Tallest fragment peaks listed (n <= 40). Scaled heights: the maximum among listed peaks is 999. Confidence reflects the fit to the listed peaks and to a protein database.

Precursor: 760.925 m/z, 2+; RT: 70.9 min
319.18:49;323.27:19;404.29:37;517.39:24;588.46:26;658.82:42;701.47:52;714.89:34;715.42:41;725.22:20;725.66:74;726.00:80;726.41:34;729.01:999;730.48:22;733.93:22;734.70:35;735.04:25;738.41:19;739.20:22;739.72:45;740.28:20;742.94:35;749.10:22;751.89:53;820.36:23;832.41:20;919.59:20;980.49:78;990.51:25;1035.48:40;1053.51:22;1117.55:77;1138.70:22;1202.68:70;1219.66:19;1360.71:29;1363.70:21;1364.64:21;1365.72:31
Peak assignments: y3 (319.18) | b1 (404.29) | b2 (517.39) | b3 (588.46) | b4 (701.47) | prec-H2O++ (751.89) | y8 (820.36) | b6 (919.59) | b7 (990.51) | y11 (1117.55) | b9 (1202.68)
ID: [TMTpro]-VLALAM[Oxidation]APDGSR, probability 0.99
Mods: a TMTpro tag on the N-terminus and oxidation on M6
Monoisotopic mass: 1519.8353 Da
Bond coverage: 7 of 11
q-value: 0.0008
Organism: Streptomyces formicae
Order not fixed by the main ion series: A5-M6, P8-D9, G10-R12

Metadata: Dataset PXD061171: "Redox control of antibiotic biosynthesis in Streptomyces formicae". The analysed material came from Streptomyces formicae. Experimental condition: material: whole-cell biomass; medium: SFM agar; time: 5 days growth. Digestion was done with trypsin. Acquired on Orbitrap Eclipse with CID. Expect fragment mass errors of up to 0.5 m/z.